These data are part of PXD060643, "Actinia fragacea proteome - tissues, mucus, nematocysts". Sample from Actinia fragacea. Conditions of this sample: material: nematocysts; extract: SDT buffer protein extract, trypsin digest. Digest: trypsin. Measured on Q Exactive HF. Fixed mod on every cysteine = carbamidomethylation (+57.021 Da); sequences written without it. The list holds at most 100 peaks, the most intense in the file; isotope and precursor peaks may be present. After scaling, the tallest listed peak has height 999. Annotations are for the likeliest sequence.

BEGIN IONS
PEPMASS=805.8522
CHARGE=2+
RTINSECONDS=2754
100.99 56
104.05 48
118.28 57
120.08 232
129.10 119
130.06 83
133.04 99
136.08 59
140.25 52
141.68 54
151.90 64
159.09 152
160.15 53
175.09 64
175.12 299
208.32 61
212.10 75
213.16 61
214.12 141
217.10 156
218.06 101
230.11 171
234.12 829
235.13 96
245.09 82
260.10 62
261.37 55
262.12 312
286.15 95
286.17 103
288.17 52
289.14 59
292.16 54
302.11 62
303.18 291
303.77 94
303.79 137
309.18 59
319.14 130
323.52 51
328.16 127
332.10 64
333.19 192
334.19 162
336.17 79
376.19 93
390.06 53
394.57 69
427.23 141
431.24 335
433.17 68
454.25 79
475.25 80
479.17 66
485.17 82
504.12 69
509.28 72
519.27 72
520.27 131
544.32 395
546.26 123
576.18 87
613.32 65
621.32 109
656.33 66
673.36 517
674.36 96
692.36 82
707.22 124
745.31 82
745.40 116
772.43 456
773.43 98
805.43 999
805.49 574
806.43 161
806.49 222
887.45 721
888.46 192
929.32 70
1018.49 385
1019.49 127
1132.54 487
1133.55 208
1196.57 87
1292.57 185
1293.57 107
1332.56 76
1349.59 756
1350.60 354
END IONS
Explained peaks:
y1: 175.12
y2: 303.18
y3: 431.24
y4: 544.32
y5: 673.36
y6: 772.43
y7: 887.45
y8: 1018.49
y9: 1132.54
y10: 1292.57
y11: 1349.59
b2: 262.12
b3: 319.14
b4: 479.17
y2-NH3: 286.15
y5-NH3: 656.33
y11-NH3: 1332.56
b2-NH3: 245.09
b3-NH3: 302.11
b5-NH3: 576.18
b6-NH3: 707.22
a2: 234.12
int. GC: 218.06
int. GCN: 332.10
immonium M: 104.05
immonium F: 120.08
immonium C(cam): 133.04
a2 isotope: 235.13
y5 isotope: 674.36
y6 isotope: 773.43
y7 isotope: 888.46
y8 isotope: 1019.49
y9 isotope: 1133.55
y10 isotope: 1293.57
y11 isotope: 1350.60
Call: NFGCNMDVELQQR (probable)
Bond coverage: 11 of 12 | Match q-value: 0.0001 | From protein: AP-1 complex subunit gamma (LOC116289305, A0A6P8HHK9) | Residues: 549-561 | Stretches of unproven order: N1-F2